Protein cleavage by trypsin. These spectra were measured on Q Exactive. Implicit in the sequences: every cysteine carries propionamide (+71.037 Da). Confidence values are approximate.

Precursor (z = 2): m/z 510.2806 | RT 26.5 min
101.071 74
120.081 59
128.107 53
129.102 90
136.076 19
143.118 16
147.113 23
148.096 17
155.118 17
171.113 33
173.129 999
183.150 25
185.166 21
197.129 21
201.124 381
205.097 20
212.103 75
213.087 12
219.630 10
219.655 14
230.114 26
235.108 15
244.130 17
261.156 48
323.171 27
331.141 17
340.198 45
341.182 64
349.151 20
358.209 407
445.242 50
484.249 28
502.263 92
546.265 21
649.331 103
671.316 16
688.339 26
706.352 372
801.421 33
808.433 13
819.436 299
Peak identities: 147.113 y1+ | 261.156 y2+ | 358.209 y3+ | 445.242 y4+ | 502.263 y5+ | 649.331 y6+ | 706.352 y7+ | 819.436 y8+ | 201.124 b2+ | 129.102 y1-H2O+ | 244.130 y2-NH3+ | 340.198 y3-H2O+ | 341.182 y3-NH3+ | 484.249 y5-H2O+ | 688.339 y7-H2O+ | 801.421 y8-H2O+ | 173.129 a2+ | 143.118 int. IG-CO | 171.113 int. IG | 205.097 int. GF | 212.103 int. PN | 349.151 int. GFGS | 120.081 imm F
Assignment: TVIGFGSPNK (prob. 99%)
Mods: none; Molecular formula: C46H74N12O14; Monoisotopic mass: 1018.5447 Da; Precursor mass error: +1.9 ppm